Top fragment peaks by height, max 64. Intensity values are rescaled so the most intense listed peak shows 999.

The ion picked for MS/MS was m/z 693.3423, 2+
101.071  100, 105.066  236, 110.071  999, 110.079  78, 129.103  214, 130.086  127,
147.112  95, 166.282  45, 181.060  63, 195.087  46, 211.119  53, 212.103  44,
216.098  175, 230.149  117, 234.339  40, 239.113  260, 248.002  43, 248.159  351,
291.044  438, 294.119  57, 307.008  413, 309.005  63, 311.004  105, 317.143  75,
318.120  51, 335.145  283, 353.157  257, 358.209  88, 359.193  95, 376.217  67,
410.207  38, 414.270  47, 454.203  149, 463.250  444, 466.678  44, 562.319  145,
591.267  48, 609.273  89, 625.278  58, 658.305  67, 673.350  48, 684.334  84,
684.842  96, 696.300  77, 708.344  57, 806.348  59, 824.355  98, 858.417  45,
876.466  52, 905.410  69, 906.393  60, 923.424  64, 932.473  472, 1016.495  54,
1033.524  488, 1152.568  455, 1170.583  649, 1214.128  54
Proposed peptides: {"SQHTGNAQVSQTK": 0.99}
Mods: none; Formula: C55H92N20O22; Monoisotopic mass: 1384.6695 Da; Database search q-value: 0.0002; Taxon: Rattus norvegicus; Observed mass: 1384.670 Da
Interpreted peaks: 147.112 -> y1, 248.159 -> y2, 376.217 -> y3, 463.250 -> y4, 562.319 -> y5, 932.473 -> y9, 1033.524 -> y10, 1170.583 -> y11, 216.098 -> b2, 353.157 -> b3, 454.203 -> b4, 696.300 -> b7, 824.355 -> b8, 923.424 -> b9, 129.103 -> y1-H2O, 130.086 -> y1-NH3, 230.149 -> y2-H2O, 358.209 -> y3-H2O, 359.193 -> y3-NH3, 673.350 -> y6-NH3, 1016.495 -> y10-NH3, 1152.568 -> y11-H2O, 335.145 -> b3-H2O, 806.348 -> b8-H2O, 905.410 -> b9-H2O, 906.393 -> b9-NH3, 684.334 -> p-H2O 2+, 211.119 -> internal HT-CO, 239.113 -> internal HT, 317.143 -> internal SQT, 101.071 -> immonium Q, 110.071 -> immonium H

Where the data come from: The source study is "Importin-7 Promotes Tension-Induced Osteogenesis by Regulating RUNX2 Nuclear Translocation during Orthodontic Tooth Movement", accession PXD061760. The biological material was derived from Rattus norvegicus. Experimental condition: material: bone marrow mesenchymal stem cells (lysate); pull-down: anti-IPO7 antibody; extract: immunoprecipitate. Digest: trypsin. The instrument used was Q Exactive. Charge deconvolution was applied to those fragments whose charge was readable.